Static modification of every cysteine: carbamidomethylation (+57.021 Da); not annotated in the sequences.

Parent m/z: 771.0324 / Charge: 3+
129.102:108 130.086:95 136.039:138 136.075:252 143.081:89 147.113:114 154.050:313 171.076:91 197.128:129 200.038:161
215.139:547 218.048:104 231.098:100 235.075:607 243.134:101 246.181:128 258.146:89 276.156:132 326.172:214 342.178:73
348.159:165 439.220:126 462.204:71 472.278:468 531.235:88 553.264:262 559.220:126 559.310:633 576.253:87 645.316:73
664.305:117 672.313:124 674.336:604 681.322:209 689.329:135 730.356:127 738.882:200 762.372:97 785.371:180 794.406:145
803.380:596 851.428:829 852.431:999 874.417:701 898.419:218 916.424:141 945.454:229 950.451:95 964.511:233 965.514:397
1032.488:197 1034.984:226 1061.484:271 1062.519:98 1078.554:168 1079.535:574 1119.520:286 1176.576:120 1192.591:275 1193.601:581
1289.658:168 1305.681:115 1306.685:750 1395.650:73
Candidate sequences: {"EITEEGKEYLSSAAEN[+0.9840]SPEVK": "99%"}
Modifications: deamidation on N16 | Monoisotopic mass: 2310.0751 Da | Explained intensity: 42% | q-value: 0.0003 | Species: Pisum sativum | Residues the ladder does not order: E1-I2, T3-E8, Y9-L10, P18-E19
Matched peaks: 147.11 = y1, 246.18 = y2, 472.28 = y4, 559.31 = y5, 674.34 = y6, 803.38 = y7, 874.42 = y8, 945.45 = y9, 1032.49 = y10, 1119.52 = y11, 1034.98 = y19²⁺, 243.13 = b2, 916.42 = b8, 129.10 = y1-H2O, 130.09 = y1-NH3, 785.37 = y7-H2O, 689.33 = y13-H2O²⁺, 326.17 = b3-H2O, 898.42 = b8-H2O, 1061.48 = b9-H2O, 215.14 = a2, 143.08 = int. AA, 231.10 = int. TE, 258.15 = int. KE, 136.08 = immonium Y

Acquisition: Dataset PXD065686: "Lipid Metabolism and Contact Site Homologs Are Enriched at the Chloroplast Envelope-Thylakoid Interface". The biological material was derived from Lathyrus oleraceus. Sample details: material: chloroplast membrane fraction; extract: sucrose gradient membrane fraction, in-gel tryptic digest. Enzyme: trypsin. Which instrument? Orbitrap Eclipse.